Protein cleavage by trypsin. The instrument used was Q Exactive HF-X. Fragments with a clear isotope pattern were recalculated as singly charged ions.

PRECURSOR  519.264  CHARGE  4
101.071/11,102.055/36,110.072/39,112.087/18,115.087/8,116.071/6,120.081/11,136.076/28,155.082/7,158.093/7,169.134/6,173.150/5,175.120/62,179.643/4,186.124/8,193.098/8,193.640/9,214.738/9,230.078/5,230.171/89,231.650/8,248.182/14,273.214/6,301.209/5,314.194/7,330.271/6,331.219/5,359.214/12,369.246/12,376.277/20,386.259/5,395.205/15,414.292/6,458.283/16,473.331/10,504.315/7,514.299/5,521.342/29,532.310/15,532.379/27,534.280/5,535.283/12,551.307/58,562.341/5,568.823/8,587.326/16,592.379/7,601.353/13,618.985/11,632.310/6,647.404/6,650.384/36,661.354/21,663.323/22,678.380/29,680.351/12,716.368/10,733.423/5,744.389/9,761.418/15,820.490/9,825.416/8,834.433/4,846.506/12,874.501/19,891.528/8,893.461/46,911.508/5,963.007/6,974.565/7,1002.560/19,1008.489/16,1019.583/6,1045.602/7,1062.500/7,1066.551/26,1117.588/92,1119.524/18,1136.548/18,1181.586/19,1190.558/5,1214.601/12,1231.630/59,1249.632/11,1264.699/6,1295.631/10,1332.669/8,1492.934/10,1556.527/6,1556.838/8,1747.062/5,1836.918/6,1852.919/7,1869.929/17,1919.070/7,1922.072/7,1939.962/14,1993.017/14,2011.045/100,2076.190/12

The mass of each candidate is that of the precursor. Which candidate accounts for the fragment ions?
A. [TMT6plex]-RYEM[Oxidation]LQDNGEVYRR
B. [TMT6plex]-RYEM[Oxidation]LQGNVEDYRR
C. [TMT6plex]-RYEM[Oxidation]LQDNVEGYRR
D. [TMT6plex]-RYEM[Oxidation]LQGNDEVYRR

Option C. Matched b and y ion counts: 12 for A, 9 for B, 14 for C and 9 for D.

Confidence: almost certain, 99%
What each peak is:
101.071 immonium Q
102.055 immonium E
112.087 immonium R-NH3
136.076 immonium Y
158.093 y1-NH3
175.120 y1
193.640 b1 2+
230.171 tag ion
314.194 y2-NH3
331.219 y2
521.342 a2
532.310 b2-NH3
534.280 y4-NH3
551.307 y4
650.384 a3
661.354 b3-NH3
663.323 y5-NH3
678.380 b3
680.351 y5
761.418 b4-CH4SO
825.416 b4
874.501 b5-CH4SO
893.461 y7
1002.560 b6-CH4SO
1008.489 y8
1066.551 b6
1117.588 b7-CH4SO
1119.524 y9-NH3
1136.548 y9
1181.586 b7
1231.630 y10-H2O
1249.632 y10
1295.631 b8
1332.669 y11-CH4SO